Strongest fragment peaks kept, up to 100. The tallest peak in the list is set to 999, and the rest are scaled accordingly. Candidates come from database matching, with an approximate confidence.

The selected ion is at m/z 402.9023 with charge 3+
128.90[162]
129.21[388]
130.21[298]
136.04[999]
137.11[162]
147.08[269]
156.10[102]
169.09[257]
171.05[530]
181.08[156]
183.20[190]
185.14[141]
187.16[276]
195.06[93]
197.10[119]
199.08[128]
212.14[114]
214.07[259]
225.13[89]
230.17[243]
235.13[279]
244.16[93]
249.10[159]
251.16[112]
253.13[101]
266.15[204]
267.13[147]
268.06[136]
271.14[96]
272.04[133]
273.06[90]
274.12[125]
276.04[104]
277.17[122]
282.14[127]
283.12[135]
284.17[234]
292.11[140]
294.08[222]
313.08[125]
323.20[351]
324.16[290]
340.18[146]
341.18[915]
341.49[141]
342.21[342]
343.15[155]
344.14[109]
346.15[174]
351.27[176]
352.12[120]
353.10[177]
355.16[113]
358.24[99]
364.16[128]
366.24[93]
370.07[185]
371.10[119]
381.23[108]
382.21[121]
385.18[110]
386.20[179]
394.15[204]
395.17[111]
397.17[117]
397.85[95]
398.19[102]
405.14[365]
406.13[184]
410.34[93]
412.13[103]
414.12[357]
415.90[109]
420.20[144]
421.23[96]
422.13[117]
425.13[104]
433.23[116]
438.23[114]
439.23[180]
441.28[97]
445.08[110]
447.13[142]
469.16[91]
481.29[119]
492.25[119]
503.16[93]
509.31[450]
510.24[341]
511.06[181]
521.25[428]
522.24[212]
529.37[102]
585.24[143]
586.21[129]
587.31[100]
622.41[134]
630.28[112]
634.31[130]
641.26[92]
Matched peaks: y1-H2O (129.21), immonium Y (136.04), y1 (147.08), b3^2 (171.05), y2 (294.08), b3-H2O (323.20), b3 (341.18), y3 (422.13), b4 (438.23), b5 (509.31), y4 (585.24), b6 (622.41)
Top candidate: KLVPALYQM[Oxidation]K (0.99)
PTMs: oxidation on M9; Molecular formula: C56H95N13O14S; Theoretical neutral mass: 1205.6842 Da; Precursor mass error: +0.7 ppm; Bond coverage: 7 of 9; Protein: Glucose-6-phosphate 1-dehydrogenase (zwf, Q118F3); Residues: 37-46; Species: Trichodesmium erythraeum; Precursor neutral mass: 1205.685 Da; Order taken from the database: K1-V3

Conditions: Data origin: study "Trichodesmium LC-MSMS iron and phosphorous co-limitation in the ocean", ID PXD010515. The specimen is from Trichodesmium erythraeum IMS101. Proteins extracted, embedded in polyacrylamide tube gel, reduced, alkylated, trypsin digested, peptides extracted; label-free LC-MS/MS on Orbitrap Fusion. Sample conditions: strain: IMS101. For digestion, trypsin was used. MS instrument: Orbitrap Fusion. Expect fragment mass errors of up to 0.5 m/z.